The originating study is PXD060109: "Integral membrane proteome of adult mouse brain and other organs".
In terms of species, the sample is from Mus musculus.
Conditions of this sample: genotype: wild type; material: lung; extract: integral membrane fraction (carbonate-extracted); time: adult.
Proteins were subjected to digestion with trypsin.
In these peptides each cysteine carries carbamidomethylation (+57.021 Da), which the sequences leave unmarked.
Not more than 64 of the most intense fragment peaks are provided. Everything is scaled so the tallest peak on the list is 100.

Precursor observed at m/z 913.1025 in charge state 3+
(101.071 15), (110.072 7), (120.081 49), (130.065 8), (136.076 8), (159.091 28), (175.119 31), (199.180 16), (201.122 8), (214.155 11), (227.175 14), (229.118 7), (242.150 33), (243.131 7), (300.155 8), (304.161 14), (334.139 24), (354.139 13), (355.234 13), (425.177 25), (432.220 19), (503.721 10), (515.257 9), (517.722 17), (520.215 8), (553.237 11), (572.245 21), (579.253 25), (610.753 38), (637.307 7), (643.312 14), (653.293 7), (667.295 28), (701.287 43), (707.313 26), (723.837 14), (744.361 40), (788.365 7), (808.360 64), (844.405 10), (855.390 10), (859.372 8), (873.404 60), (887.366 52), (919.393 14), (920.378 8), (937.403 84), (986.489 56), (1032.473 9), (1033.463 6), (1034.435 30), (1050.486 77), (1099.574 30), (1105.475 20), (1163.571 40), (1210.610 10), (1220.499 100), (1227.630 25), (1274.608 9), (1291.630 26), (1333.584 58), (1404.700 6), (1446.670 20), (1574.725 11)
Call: DTHAFEWFADLLQLLETQM(+15.99)QER - high
Modified residues: oxidation on M19
Elemental formula: C122H181N31O39S
Theoretical neutral mass: 2736.2854 Da
Bond coverage: 19 of 21
From protein: NADPH oxidase 2 (Cybb, Q61093)
Protein positions: 447-468
Annotation: 1220.50 is b10, 937.40 is y7, 1050.49 is y8, 808.36 is y6, 873.40 is y7-CH4SO, 1333.58 is b11, 986.49 is y8-CH4SO, 887.37 is b7, 120.08 is immonium F, 701.29 is b6, 744.36 is y6-CH4SO, 1163.57 is y9, 610.75 is b10^2, 242.15 is internal LQ, 175.12 is y1, 1099.57 is y9-CH4SO, 1034.44 is b8, 667.30 is b11^2, 159.09 is immonium W, 1291.63 is y10, 707.31 is y5, 579.25 is y4, 425.18 is b4, 1227.63 is y10-CH4SO, 334.14 is internal FAD, 572.25 is b5, 1105.48 is b9, 1446.67 is b12, 432.22 is y3, 517.72 is b8^2, 199.18 is internal LL-CO, 101.07 is immonium Q, 227.18 is internal LL, 723.84 is b12^2, 643.31 is y5-CH4SO, 304.16 is y2, 919.39 is y7-H2O, 354.14 is b3, 355.23 is internal LLQ, 553.24 is b9^2, 1574.73 is b13, 214.16 is internal LQ-CO, 844.41 is b14^2, 515.26 is y4-CH4SO, 1274.61 is y10-NH3, 1032.47 is y8-H2O, 201.12 is internal DL-CO, 300.16 is internal ADL, 859.37 is a7, 920.38 is y7-NH3, 520.22 is internal WFAD, 110.07 is immonium H, 229.12 is internal DL, 637.31 is y10-H2O^2, 243.13 is internal LE, 1404.70 is y11, 1033.46 is y8-NH3